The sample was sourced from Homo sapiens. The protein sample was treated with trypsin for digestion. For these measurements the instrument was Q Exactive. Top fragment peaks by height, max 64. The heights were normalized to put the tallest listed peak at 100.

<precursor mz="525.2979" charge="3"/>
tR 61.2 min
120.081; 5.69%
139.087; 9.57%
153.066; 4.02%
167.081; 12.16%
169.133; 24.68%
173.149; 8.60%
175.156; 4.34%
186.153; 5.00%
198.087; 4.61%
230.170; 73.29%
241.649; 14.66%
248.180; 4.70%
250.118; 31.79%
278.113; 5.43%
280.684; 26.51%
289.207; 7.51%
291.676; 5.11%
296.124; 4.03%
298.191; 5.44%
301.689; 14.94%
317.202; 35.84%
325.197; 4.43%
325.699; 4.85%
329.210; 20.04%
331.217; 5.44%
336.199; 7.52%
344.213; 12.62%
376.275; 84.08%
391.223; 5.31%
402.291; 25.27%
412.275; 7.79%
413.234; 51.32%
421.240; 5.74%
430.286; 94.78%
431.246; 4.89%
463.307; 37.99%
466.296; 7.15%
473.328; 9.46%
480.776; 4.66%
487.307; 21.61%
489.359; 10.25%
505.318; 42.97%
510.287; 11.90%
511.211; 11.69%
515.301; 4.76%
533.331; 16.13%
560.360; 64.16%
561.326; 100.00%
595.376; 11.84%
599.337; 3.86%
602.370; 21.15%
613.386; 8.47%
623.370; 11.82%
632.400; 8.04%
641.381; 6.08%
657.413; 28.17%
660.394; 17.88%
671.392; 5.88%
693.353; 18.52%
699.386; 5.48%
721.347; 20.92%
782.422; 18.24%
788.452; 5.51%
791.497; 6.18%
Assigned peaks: [(376.275, "y(1)"), (230.170, "whole tag"), (560.360, "y(3)"), (413.234, "b(2)-H3PO4"), (463.307, "y(2)"), (657.413, "y(4)"), (280.684, "y(3)++"), (721.347, "b(4)"), (329.210, "y(4)++"), (693.353, "a(4)"), (344.213, "b(1)"), (510.287, "b(3)-H3PO4"), (623.370, "b(4)-H3PO4"), (511.211, "b(2)")]
Suggested sequence: [TMT6plex]-NS[Phospho]PLPVPPSK[TMT6plex], 0.99
Mods: a TMT 6/10/11-plex tag on the N-terminus, phosphorylation on S2 and a TMT 6/10/11-plex tag on K10
Chemical formula: C63[13C]8H119N14[15N]2O21P
Mass error: +2.3 ppm
Explained intensity: 40%
Backbone bonds with an ion: 7 of 9
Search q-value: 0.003
From protein: Serine/arginine-rich splicing factor 6 (SRSF6, Q13247)
Position in protein: 302-311
Measured neutral mass: 1572.872 Da
Cleavage: one end was not made by the enzyme
Residues whose order the peaks leave open: P3-L4, P5-V6